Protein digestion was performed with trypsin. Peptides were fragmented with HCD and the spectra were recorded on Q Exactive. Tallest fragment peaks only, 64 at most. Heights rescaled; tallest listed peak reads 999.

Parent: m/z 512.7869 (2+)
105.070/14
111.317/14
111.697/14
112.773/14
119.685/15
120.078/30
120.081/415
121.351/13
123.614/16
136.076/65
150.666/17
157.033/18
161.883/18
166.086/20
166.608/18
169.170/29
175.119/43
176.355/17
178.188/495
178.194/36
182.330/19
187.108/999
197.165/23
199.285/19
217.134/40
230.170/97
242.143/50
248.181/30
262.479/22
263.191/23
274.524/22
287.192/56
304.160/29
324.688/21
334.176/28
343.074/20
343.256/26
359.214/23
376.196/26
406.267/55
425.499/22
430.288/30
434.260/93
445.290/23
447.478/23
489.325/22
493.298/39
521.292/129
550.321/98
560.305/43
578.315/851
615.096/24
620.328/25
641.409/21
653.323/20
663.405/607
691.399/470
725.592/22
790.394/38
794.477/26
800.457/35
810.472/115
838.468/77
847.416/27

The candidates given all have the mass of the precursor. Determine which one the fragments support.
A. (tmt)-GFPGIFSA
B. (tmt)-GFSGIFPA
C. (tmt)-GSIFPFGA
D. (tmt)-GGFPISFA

B fits best. Ion matches (b and y): 2 for A, 8 for B, 1 for C and 1 for D.

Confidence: 98%
Fragment matches: 120.081: immonium F, 187.108: y2, 230.170: intact tag, 287.192: b1, 334.176: y3, 406.267: a2, 434.260: b2, 493.298: a3, 521.292: b3, 550.321: a4, 560.305: b4-18, 578.315: b4, 663.405: a5, 691.399: b5, 810.472: a6, 838.468: b6